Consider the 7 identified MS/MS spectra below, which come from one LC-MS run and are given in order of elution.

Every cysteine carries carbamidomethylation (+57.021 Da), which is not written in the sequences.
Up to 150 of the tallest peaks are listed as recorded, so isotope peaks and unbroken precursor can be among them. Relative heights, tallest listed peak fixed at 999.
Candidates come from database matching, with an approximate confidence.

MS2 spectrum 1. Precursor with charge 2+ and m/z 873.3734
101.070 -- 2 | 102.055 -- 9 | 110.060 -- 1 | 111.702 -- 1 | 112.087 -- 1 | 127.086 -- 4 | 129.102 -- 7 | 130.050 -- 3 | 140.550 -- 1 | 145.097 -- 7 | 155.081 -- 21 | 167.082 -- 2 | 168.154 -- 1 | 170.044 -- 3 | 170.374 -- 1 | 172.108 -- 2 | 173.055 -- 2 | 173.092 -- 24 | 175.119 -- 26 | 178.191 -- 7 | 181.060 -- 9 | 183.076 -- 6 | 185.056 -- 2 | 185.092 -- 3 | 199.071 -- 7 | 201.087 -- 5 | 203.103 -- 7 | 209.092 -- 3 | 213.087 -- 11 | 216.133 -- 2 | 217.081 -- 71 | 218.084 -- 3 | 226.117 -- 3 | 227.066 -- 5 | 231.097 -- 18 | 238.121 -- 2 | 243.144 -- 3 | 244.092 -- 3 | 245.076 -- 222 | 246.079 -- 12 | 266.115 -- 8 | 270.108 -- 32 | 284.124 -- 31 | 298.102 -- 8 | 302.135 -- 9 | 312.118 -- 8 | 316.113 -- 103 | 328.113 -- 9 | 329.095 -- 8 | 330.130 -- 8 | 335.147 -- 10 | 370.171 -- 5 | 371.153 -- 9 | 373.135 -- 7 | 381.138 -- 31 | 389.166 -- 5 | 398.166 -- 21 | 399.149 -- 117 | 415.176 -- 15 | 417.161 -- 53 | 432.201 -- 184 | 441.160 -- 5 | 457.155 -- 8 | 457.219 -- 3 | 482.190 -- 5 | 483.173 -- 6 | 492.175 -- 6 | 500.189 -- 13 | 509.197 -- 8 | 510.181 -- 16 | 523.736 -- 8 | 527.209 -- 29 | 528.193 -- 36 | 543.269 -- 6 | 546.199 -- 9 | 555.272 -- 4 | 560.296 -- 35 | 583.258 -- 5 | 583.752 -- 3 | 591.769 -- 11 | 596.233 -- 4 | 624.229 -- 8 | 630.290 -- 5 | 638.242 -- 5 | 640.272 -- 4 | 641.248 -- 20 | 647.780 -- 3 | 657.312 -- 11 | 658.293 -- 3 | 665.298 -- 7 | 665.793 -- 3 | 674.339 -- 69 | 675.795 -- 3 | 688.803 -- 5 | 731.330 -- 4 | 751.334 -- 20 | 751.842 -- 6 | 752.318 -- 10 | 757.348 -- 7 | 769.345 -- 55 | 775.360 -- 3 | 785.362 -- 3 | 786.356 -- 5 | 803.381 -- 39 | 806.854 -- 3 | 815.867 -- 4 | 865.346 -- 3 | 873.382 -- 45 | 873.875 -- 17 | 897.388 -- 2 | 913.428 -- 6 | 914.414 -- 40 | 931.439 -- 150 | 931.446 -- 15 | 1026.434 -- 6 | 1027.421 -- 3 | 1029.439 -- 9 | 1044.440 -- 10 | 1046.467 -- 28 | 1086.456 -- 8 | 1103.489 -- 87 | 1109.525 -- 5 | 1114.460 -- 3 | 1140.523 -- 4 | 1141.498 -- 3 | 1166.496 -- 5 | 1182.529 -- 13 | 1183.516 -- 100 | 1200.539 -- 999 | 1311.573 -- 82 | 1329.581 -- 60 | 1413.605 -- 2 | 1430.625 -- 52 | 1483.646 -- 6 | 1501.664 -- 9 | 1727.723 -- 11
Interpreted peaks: Q immonium 101.070; E immonium 102.055; R-NH3 immonium 112.087; internal PG-CO 127.086; internal AT-CO 145.097; internal PG 155.081; internal GD 173.055; internal AT 173.092; y1 175.119; internal EA-H2O 183.076; internal EA 201.087; internal TE-CO 203.103; internal TE-H2O 213.087; a2 217.081; a2 isotope 218.084; b2-H2O 227.066; internal TE 231.097; internal NK 243.144; internal DQ 244.092; b2 245.076; b2 isotope 246.079; internal EPG-H2O 266.115; internal PGD 270.108; internal EPG 284.124; b3-H2O 298.102; internal EAT 302.135; b3 316.113; y2 335.147; internal DQE 373.135; a4 389.166; internal PGDQ 398.166; b4-H2O 399.149; y3-NH3 415.176; b4 417.161; y3 432.201; y7-H2O++ 457.219; y8++ 523.736; internal PGDQE 527.209; b5-H2O 528.193; y4-NH3 543.269; b5 546.199; y4 560.296; y10-H2O++ 591.769; internal PGDQEN 641.248; y5-NH3 657.312; y11++ 665.298; y11++ isotope 665.793; y5 674.339; y13++ 751.334; y13++ isotope 751.842; y6-NH3 786.356; y6 803.381; y14-H2O++ 806.854; y7-H2O 913.428; y7-NH3 914.414; y7 931.439; y8-NH3 1029.439; y8 1046.467; y9-NH3 1086.456; y9 1103.489; y10-H2O 1182.529; y10-NH3 1183.516; y10 1200.539; y11-H2O 1311.573; y11 1329.581; y12-NH3 1413.605; y12 1430.625; y13-H2O 1483.646; y13 1501.664
First choice: DEATEPGDQENKPCR - almost certain, 99%
Chemical formula: C68H108N22O30S; Precursor error: +0.0 ppm; Cleavages seen: 13 of 14; Residues the ladder does not order: D1-E2

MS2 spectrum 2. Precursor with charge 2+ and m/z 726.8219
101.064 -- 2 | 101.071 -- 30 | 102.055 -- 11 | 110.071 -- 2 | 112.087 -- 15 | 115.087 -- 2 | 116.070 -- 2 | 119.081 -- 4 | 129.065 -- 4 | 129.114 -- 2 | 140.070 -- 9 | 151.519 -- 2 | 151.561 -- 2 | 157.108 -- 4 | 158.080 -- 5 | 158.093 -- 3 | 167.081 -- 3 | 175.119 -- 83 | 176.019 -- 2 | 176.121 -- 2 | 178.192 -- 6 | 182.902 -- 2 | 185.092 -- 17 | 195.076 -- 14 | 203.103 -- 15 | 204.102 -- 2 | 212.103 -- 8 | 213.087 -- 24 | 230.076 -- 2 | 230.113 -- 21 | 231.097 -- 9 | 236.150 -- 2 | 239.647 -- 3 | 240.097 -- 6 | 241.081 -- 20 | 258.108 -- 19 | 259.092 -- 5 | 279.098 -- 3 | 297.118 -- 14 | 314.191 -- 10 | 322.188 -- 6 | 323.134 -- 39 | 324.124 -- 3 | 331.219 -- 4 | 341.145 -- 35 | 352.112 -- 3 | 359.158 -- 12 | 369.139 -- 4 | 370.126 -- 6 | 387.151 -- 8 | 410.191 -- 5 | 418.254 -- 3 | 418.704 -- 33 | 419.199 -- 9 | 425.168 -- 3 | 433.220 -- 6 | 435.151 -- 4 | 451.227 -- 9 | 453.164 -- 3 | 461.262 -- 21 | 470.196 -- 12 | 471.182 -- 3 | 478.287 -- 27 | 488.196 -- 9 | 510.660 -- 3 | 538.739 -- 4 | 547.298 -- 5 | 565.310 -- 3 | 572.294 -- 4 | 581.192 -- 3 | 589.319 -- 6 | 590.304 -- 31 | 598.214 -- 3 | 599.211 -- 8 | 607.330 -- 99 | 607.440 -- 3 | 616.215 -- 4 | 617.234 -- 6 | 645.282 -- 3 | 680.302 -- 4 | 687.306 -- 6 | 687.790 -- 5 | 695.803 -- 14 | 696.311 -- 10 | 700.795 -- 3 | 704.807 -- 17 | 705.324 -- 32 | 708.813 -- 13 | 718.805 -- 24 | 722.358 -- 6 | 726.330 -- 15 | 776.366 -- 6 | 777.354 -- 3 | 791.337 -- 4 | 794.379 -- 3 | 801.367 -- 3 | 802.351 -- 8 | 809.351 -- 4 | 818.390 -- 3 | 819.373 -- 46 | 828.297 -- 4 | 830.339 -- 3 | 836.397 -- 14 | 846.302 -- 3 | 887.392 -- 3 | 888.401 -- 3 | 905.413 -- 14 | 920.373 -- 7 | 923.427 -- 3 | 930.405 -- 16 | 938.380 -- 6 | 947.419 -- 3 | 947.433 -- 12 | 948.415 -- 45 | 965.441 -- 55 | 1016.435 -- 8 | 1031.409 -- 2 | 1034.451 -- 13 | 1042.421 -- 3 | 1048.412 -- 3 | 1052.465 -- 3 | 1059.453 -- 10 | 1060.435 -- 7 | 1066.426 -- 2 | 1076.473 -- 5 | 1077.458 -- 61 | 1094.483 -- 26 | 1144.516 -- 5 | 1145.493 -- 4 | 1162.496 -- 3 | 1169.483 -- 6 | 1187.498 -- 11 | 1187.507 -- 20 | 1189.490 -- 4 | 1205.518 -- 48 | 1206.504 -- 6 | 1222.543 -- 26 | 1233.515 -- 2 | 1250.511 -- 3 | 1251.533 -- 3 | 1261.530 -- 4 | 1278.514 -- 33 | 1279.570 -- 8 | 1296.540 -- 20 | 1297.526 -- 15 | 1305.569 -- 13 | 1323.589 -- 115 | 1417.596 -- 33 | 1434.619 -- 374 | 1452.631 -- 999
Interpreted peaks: Q immonium 101.071; a1 102.055; R-NH3 immonium 112.087; R immonium 129.114; y1-H2O 157.108; y1-NH3 158.093; y1 175.119; y1 isotope 176.121; a2 203.103; b2-H2O 213.087; b2 231.097; y2-NH3 314.191; y2 331.219; b3-H2O 341.145; b3 359.158; internal QEE-H2O 369.139; internal QEE 387.151; y6-NH3++ 410.191; y6++ 418.704; internal EFR 433.220; y3-NH3 461.262; y3 478.287; b4 488.196; y8-H2O++ 538.739; y4-H2O 589.319; y4-NH3 590.304; y4 607.330; b5 617.234; y5-NH3 705.324; y5 722.358; y6-H2O 818.390; y6-NH3 819.373; b7-H2O 828.297; y6 836.397; b7 846.302; y7-H2O 947.433; y7-NH3 948.415; y7 965.441; y8-H2O 1076.473; y8-NH3 1077.458; y8 1094.483; y9-NH3 1205.518; y9 1222.543; b10 1278.514; y10-H2O 1305.569; y10 1323.589; precursor 1452.631
First choice: ETQEENDEFRR - almost certain, 99%
Chemical formula: C58H89N19O25; Precursor error: +1.1 ppm; Cleavages seen: 10 of 10; Residues the ladder does not order: none

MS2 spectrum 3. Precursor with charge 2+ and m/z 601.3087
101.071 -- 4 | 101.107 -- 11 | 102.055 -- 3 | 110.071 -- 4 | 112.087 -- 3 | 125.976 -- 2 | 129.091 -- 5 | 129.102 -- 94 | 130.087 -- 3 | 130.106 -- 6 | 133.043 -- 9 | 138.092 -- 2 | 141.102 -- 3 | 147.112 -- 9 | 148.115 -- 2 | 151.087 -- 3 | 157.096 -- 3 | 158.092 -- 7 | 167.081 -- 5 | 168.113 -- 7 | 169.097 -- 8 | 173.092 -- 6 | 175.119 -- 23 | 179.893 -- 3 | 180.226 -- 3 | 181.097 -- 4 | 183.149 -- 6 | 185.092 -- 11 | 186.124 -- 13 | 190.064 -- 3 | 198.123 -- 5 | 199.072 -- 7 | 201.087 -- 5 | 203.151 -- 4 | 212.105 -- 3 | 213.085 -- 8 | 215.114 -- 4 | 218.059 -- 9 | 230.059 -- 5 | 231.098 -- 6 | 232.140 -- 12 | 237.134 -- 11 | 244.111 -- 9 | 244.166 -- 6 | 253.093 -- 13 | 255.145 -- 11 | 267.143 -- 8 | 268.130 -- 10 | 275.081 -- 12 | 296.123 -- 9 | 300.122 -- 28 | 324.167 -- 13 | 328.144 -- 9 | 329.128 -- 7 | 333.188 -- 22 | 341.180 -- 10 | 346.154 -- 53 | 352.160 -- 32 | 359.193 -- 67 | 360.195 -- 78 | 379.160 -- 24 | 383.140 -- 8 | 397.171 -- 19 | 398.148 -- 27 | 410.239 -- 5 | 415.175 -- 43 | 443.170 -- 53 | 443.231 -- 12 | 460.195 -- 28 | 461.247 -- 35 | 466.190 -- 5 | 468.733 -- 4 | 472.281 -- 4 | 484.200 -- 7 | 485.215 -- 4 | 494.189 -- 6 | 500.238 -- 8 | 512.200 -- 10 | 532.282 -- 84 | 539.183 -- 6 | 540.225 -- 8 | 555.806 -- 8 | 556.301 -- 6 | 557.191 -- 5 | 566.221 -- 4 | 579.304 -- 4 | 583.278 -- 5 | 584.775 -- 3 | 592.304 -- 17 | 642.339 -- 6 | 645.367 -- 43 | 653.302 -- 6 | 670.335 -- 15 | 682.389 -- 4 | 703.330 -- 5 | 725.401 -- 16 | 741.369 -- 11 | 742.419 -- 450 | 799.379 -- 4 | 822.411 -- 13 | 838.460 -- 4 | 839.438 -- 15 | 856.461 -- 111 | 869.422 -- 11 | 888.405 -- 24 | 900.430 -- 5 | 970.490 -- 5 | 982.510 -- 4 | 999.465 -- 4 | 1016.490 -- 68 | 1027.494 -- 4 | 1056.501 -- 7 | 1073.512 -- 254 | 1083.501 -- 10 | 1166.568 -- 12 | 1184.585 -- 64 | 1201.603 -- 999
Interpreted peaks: Q immonium 101.071; a1 101.107; R-NH3 immonium 112.087; C(cam) immonium 133.043; y1-NH3 158.092; b2-H2O 168.113; b2-NH3 169.097; y1 175.119; b2 186.124; internal GC-CO 190.064; y2-NH3 215.114; internal GC 218.059; y2 232.140; internal CN 275.081; b3-H2O 328.144; b3-NH3 329.128; y3 333.188; b3 346.154; internal PLAQ 410.239; b4-NH3 443.170; y4-H2O 443.231; b4 460.195; y4 461.247; internal CNPL 485.215; y9-NH3++ 500.238; y5 532.282; b5-NH3 540.225; precursor-H2O++ 592.304; a6 642.339; y6 645.367; b6-NH3 653.302; b6 670.335; y7-NH3 725.401; b7 741.369; y7 742.419; y8-H2O 838.460; y8-NH3 839.438; y8 856.461; b8 869.422; y9-NH3 999.465; y9 1016.490; b10 1027.494; y10 1073.512; precursor 1201.603
First choice: KGCNPLAQTGR - almost certain, 99%
Chemical formula: C48H84N18O16S; Precursor error: -0.4 ppm; Cleavages seen: 10 of 10; Residues the ladder does not order: none

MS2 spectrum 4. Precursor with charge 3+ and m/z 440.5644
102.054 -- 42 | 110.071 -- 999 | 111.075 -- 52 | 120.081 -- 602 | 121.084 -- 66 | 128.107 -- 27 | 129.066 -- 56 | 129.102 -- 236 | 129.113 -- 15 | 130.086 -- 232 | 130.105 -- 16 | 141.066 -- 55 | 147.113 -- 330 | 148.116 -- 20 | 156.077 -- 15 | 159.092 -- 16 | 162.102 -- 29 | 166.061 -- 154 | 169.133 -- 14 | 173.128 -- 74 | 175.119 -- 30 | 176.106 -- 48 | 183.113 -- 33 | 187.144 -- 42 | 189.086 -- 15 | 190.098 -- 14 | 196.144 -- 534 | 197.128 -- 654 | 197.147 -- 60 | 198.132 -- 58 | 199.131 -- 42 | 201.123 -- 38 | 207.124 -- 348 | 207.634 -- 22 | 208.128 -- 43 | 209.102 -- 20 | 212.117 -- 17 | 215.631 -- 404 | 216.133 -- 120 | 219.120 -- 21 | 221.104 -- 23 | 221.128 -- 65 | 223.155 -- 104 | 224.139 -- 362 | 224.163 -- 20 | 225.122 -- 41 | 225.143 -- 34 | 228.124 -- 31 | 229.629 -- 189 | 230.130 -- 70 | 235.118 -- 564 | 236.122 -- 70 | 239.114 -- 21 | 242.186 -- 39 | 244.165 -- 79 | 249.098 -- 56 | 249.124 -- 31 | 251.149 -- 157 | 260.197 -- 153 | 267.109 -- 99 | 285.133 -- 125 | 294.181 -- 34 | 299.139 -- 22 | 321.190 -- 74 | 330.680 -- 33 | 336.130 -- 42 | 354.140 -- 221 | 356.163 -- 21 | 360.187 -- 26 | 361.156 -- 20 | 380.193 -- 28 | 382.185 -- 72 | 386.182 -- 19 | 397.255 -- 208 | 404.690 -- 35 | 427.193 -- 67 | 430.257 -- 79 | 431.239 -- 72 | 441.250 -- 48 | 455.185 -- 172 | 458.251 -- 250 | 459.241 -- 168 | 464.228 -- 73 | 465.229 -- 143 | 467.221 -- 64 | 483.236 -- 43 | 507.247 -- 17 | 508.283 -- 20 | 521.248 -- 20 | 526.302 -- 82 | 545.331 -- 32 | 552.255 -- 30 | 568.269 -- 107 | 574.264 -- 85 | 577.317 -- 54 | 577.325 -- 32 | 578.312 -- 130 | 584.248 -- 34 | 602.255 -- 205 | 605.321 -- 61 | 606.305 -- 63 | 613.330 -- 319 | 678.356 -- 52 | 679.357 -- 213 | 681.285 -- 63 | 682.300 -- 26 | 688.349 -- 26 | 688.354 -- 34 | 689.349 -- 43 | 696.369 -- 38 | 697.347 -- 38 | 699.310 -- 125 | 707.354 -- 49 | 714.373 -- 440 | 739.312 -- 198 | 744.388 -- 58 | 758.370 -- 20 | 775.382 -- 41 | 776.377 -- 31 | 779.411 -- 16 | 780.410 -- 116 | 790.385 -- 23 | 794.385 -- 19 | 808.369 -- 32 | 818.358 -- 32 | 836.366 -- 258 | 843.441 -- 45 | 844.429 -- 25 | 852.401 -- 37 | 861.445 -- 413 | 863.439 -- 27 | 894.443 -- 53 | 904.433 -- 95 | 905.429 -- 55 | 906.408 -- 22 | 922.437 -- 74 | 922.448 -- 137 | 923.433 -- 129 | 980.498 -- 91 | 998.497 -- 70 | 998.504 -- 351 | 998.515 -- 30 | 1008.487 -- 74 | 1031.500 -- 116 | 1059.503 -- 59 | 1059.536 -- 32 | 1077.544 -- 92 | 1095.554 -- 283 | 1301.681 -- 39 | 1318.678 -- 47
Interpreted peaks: E immonium 102.054; H immonium 110.071; H immonium isotope 111.075; F immonium 120.081; F immonium isotope 121.084; y1-H2O 129.102; y1-NH3 130.086; y1-H2O isotope 130.105; y1 147.113; y1 isotope 148.116; internal TS 189.086; a2 197.128; a2 isotope 198.132; y3++ 199.131; internal PH-CO 207.124; internal PH-CO isotope 208.128; internal FT-CO 221.128; internal HI-CO 223.155; b2 225.122; internal PH 235.118; internal PH isotope 236.122; internal EH-CO 239.114; y2-H2O 242.186; internal EH-H2O 249.098; internal FT 249.124; internal HI 251.149; y2 260.197; internal EH 267.109; internal HF 285.133; a3 294.181; internal SEH-H2O 336.130; internal SEH 354.140; internal EHI 380.193; internal PHF 382.185; internal HFT 386.182; y3 397.255; a4 431.239; internal TSEH 455.185; b4 459.241; internal SEHI 467.221; internal PHFT 483.236; y4-H2O 508.283; y4 526.302; a5 578.312; b5 606.305; y5 613.330; a6 679.357; b6-H2O 689.349; y6-H2O 696.369; y6-NH3 697.347; internal PHFTSE 699.310; b6 707.354; y6 714.373; b7 794.385; y7-H2O 843.441; y7-NH3 844.429; y7 861.445; b8-NH3 906.408; b8 923.433; y8-H2O 980.498; y8 998.504; y9-H2O 1077.544; y9 1095.554
First choice: [-17.0265]-QLPHFTSEHIK - almost certain, 99%
Chemical formula: C61H90N16O17; Precursor error: +3.3 ppm; Cleavages seen: 9 of 10; Residues the ladder does not order: Q1-L2

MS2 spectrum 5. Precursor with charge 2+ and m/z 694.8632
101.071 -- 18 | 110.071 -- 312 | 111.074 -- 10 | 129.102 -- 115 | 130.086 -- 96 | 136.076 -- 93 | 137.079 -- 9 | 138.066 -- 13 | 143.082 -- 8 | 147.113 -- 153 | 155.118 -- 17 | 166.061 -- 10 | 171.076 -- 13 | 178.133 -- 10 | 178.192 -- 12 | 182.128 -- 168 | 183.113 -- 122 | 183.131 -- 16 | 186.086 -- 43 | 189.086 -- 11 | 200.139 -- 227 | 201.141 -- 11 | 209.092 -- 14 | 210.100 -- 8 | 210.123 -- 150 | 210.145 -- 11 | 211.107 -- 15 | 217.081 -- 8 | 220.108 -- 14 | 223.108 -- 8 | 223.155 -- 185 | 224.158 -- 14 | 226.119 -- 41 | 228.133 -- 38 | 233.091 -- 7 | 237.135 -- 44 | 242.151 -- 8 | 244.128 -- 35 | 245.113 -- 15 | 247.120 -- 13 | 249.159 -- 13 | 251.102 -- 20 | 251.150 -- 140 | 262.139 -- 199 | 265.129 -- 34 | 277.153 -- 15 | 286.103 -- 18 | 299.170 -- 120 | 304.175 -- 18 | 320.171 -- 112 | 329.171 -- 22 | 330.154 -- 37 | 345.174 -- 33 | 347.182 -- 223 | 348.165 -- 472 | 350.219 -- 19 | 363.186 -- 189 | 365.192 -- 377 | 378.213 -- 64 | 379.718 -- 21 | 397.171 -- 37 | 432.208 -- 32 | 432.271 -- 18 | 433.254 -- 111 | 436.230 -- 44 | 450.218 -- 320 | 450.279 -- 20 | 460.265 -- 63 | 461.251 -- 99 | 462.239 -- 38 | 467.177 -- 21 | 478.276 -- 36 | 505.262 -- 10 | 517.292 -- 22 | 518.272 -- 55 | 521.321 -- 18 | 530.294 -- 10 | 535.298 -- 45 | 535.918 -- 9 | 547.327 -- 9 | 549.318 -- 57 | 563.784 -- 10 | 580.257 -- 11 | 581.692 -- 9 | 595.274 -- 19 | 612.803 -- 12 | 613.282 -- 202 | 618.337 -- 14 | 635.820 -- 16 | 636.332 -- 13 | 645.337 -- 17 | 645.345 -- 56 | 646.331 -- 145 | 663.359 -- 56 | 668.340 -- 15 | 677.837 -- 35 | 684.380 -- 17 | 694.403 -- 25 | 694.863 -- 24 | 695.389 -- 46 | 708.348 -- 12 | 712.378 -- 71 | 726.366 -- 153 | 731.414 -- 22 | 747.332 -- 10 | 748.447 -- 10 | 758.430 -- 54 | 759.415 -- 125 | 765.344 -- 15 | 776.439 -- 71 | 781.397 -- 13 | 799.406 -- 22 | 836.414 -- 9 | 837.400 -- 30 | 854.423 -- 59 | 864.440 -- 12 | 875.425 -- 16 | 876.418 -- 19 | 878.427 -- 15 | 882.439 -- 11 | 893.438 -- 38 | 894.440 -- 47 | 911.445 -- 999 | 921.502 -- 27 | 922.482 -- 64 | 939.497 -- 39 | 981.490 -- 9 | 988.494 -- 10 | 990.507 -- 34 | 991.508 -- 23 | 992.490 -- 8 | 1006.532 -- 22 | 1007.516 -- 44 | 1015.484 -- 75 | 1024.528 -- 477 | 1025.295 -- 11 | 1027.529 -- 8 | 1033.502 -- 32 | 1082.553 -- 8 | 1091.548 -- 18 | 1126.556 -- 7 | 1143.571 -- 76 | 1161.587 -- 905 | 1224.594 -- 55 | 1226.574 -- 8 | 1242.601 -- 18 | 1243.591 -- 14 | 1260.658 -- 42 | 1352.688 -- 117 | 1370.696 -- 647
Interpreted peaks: a1 101.071; H immonium 110.071; H immonium isotope 111.074; y1-H2O 129.102; y1-NH3 130.086; Y immonium 136.076; Y immonium isotope 137.079; y1 147.113; internal ST-H2O 171.076; internal GQ 186.086; internal ST 189.086; a2 200.139; a2 isotope 201.141; b2-H2O 210.123; b2-NH3 211.107; internal TD 217.081; internal YS-CO 223.108; internal HI-CO 223.155; internal HI-CO isotope 224.158; b2 228.133; internal YS-H2O 233.091; internal VH 237.135; internal QL 242.151; y2-H2O 244.128; y2-NH3 245.113; internal LY-CO 249.159; internal YS 251.102; internal HI 251.150; y2 262.139; internal LY 277.153; internal IGQ 299.170; y3-H2O 345.174; b3-H2O 347.182; b3-NH3 348.165; internal VHI 350.219; y3 363.186; b3 365.192; b7-H2O++ 379.718; y4-H2O 432.208; internal HIGQ 436.230; y4 450.218; a4 450.279; b4-H2O 460.265; b4-NH3 461.251; internal YSTD 467.177; b4 478.276; b9-NH3++ 505.262; b5-H2O 517.292; b5-NH3 518.272; b5 535.298; y5-H2O 595.274; b11-H2O++ 612.803; y5 613.282; b6-H2O 645.345; b6-NH3 646.331; b6 663.359; precursor++ 694.863; y6-H2O 708.348; y6 726.366; a7 748.447; b7-H2O 758.430; b7-NH3 759.415; b7 776.439; y7-H2O 836.414; y7-NH3 837.400; y7 854.423; y8-H2O 893.438; y8 911.445; b8-NH3 922.482; b8 939.497; y9 1024.528; y10-H2O 1143.571; y10 1161.587; b11-H2O 1224.594; b11 1242.601; y11 1260.658
First choice: QVHIGQLYSTDK - almost certain, 99%
Chemical formula: C61H97N17O20; Precursor error: +1.6 ppm; Cleavages seen: 11 of 11; Residues the ladder does not order: none

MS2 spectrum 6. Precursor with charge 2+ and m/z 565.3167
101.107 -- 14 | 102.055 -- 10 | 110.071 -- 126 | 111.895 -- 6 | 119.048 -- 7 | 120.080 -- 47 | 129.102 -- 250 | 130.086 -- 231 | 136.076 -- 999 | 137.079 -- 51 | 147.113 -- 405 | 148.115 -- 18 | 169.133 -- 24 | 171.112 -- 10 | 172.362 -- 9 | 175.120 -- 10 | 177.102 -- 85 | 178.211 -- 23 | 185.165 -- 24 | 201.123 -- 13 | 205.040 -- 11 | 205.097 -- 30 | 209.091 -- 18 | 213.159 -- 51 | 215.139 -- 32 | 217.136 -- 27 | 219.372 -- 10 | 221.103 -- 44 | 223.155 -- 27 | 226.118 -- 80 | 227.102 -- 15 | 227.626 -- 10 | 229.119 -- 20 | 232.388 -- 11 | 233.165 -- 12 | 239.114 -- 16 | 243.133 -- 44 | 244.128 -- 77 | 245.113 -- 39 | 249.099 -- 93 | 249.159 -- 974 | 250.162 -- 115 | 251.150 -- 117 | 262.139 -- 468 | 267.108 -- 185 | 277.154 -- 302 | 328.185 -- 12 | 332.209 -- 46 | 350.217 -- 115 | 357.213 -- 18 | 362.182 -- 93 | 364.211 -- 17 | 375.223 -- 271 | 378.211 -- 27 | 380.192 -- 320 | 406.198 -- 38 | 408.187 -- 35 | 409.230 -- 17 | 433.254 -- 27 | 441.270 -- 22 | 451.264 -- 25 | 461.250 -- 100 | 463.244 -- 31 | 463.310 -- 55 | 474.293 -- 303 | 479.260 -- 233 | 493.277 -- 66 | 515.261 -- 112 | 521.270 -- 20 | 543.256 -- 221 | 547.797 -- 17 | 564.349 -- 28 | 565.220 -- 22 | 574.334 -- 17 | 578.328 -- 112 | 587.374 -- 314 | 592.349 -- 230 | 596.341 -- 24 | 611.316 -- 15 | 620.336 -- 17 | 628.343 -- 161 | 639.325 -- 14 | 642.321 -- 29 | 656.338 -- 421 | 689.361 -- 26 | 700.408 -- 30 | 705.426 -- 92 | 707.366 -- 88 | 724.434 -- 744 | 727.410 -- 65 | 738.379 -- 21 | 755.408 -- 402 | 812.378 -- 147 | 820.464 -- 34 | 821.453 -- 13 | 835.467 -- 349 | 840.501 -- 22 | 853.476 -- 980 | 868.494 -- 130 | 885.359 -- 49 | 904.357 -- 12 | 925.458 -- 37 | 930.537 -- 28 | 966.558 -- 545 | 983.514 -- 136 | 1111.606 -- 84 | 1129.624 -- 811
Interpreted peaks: K immonium 101.107; E immonium 102.055; H immonium 110.071; y1-H2O 129.102; y1-NH3 130.086; Y immonium 136.076; Y immonium isotope 137.079; y1 147.113; y1 isotope 148.115; internal LV-CO 185.165; internal ID-CO 201.123; internal LV 213.159; internal LE-CO 215.139; internal HL-CO 223.155; internal ID 229.119; internal EH-CO 239.114; internal LE 243.133; y2-H2O 244.128; y2-NH3 245.113; internal EH-H2O 249.099; a2 249.159; a2 isotope 250.162; internal HL 251.150; y2 262.139; internal EH 267.108; b2 277.154; internal VID 328.185; internal HLV 350.217; y3-H2O 357.213; internal LEH-H2O 362.182; y3 375.223; b6++ 378.211; internal LEH 380.192; b3 406.198; internal LVID 441.270; y4 474.293; internal EHLV 479.260; internal LEHL 493.277; a4 515.261; b4 543.256; y5 587.374; a5 628.343; b5 656.338; y6 724.434; a6 727.410; b6 755.408; y7-H2O 835.467; a7 840.501; y7 853.476; b7 868.494; y8 966.558; b8 983.514; precursor 1129.624
First choice: YLEHLVIDK - almost certain, 99%
Chemical formula: C53H84N12O15; Precursor error: +0.8 ppm; Cleavages seen: 8 of 8; Residues the ladder does not order: none

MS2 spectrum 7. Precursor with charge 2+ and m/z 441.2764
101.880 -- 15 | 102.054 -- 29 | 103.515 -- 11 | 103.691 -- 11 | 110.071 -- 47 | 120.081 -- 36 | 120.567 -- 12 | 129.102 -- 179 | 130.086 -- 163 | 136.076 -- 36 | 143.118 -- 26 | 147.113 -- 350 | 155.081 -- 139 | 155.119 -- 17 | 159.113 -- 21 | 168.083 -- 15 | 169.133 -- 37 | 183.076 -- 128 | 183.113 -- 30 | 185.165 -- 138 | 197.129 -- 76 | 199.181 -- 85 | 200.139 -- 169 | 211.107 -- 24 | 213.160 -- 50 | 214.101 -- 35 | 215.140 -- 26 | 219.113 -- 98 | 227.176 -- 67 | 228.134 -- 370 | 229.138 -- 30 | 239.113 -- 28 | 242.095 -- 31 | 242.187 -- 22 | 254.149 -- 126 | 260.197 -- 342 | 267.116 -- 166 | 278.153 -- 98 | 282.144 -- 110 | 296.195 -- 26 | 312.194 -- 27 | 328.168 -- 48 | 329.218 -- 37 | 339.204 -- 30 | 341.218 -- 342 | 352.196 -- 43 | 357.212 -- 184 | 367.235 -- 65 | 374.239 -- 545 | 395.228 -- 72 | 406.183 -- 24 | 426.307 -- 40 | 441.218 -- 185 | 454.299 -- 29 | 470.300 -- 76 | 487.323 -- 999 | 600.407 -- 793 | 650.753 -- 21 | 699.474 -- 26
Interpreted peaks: y1-H2O 129.102; y1-NH3 130.086; y1 147.113; a2 155.081; b2 183.076; internal VI-CO 185.165; internal IL-CO 199.181; internal VQ-CO 200.139; internal VI 213.160; internal IL 227.176; internal VQ 228.134; internal VQ isotope 229.138; a3 254.149; b3 282.144; internal LVQ 341.218; y3-NH3 357.212; a4 367.235; y3 374.239; b4 395.228; internal ILVQ 454.299; y4-NH3 470.300; y4 487.323; y5 600.407; y6 699.474
First choice: [-17.0265]-QAVILVQK - almost certain, 98%
Chemical formula: C41H72N10O11; Precursor error: +0.0 ppm; Cleavages seen: 5 of 7; Residues the ladder does not order: Q1-A2, V6-Q7

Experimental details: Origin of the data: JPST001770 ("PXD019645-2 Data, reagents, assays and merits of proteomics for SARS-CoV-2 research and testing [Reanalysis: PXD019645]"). The study provides deep-scale proteomes of cell lines used in SARS-CoV-2 research (Calu-3, Caco-2, ACE2-transfected A549 and Vero E6) and follows proteome changes in Vero E6 cells on viral infection. It also builds spectral libraries for DIA and PRM assays of SARS-CoV-2 proteins. Peptides were generated by digestion with trypsin. Instrument used: Orbitrap Fusion Lumos.